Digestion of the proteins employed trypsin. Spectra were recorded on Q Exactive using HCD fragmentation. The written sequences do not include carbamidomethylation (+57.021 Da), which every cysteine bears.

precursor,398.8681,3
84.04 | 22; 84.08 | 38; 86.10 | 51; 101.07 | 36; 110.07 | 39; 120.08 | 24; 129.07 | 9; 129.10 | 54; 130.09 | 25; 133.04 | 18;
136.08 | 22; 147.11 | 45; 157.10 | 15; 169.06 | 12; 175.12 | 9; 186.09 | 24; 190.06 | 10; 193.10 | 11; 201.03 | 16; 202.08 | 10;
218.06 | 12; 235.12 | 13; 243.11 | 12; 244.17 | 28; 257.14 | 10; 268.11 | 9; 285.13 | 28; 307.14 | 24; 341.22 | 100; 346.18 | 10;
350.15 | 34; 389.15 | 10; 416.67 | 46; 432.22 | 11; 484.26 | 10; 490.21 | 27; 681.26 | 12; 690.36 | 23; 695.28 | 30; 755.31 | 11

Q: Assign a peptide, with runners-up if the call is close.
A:
* VGQGYPHDPPK: almost certain

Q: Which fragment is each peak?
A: immonium Q-NH3 (84.04), immonium K-NH3 (84.08), immonium Q (101.07), immonium H (110.07), a2 (129.10), y1-NH3 (130.09), immonium Y (136.08), y1 (147.11), b2 (157.10), internal GQG (243.11), y2 (244.17), y3 (341.22), internal PHD (350.15), y6 (690.36)

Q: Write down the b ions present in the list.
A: b2.

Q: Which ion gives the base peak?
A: m/z 341.22 = y3; the last 3 residues (PPK), charge 1+.

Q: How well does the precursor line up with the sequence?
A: -0.4 ppm, based on a calculated m/z of 398.8683.